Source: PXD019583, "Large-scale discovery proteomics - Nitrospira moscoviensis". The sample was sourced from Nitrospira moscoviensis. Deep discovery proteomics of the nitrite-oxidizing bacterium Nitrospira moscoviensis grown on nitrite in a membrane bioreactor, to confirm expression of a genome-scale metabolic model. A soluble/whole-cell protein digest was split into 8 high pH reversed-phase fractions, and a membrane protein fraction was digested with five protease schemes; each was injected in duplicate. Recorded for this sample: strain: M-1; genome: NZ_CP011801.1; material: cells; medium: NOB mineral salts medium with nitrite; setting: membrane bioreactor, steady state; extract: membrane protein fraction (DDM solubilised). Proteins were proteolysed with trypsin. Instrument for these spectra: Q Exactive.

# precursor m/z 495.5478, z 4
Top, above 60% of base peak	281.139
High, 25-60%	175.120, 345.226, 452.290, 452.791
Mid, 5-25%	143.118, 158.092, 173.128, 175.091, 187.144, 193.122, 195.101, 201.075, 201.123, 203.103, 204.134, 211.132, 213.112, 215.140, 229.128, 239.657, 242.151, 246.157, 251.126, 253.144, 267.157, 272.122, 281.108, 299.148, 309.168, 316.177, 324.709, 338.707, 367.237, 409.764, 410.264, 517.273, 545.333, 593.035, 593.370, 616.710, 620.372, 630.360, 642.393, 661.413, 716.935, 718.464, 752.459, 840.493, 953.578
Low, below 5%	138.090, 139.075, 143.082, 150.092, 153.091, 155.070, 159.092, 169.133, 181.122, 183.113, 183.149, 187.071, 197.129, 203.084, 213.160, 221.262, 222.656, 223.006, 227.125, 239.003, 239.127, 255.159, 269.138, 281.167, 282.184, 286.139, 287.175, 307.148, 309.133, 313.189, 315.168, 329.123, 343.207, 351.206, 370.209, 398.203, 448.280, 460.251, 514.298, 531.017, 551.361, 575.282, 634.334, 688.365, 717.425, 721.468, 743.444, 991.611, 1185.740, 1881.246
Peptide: MAADRLVLRLPLIGDVAR
Assignment confidence: near certain
PTMs: none; Elemental formula: C87H155N27O23S; Precursor mass error: +5.6 ppm; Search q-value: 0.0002; Protein's organism: Nitrospira moscoviensis; Stretches of unproven order: A3-D4, R5-L6, V7-R9
Annotated peaks:
y(1)-NH3	158.092
a(2)	175.091
y(1)	175.120
b(2)	203.084
y(2)-NH3	229.128
y(2)	246.157
GDV internal	272.122
IGD internal	286.139
y(3)	345.226
y(4)	460.251
y(5)	517.273
y(14)³⁺	531.017
y(16)³⁺	593.035
y(16)³⁺ isotope	593.370
y(17)³⁺	616.710
y(6)	630.360
y(12)²⁺	661.413
y(7)	743.444
y(8)	840.493
y(9)	953.578